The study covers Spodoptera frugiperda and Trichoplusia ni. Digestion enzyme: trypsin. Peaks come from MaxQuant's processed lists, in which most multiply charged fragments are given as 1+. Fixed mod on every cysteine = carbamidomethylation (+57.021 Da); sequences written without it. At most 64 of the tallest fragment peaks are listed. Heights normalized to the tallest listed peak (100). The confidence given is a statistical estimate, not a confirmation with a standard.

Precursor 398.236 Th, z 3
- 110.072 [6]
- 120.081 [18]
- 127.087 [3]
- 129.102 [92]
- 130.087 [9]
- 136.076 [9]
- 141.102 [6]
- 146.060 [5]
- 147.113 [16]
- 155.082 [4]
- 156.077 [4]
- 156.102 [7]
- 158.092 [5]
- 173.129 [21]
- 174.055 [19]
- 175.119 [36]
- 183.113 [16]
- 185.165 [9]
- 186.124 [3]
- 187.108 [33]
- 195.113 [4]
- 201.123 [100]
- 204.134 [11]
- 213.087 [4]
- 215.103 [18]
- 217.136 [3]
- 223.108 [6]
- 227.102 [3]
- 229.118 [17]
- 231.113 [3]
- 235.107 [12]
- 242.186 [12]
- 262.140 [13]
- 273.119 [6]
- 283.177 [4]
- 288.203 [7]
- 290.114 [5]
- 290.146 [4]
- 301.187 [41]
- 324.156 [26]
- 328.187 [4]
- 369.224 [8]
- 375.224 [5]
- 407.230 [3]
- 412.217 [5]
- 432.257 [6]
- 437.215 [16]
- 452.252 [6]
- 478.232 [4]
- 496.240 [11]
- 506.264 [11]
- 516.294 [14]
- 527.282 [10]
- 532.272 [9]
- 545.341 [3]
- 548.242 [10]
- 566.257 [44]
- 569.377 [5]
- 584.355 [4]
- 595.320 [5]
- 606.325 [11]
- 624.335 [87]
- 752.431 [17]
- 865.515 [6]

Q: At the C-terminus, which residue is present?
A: Lysine, written K.

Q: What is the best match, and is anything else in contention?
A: IDVLKPPEPGK, probability 99%

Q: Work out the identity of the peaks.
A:
201.12,a2
129.10,y1-H2O
624.34,y6
301.19,y3
187.11,y2-NH3
324.16,internal PPE
229.12,b2
752.43,y7
147.11,y1
606.33,y6-H2O
204.13,y2
527.28,y5
130.09,y1-NH3
865.52,y8
452.25,internal KPPE
412.22,y4-H2O
283.18,y3-H2O
328.19,b3
478.23,internal PPEPG
186.12,y2-H2O

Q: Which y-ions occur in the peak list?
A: y1, y2, y3, y5, y6, y7 and y8.

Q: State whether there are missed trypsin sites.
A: The peptide contains none.

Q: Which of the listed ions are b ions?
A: b2 and b3.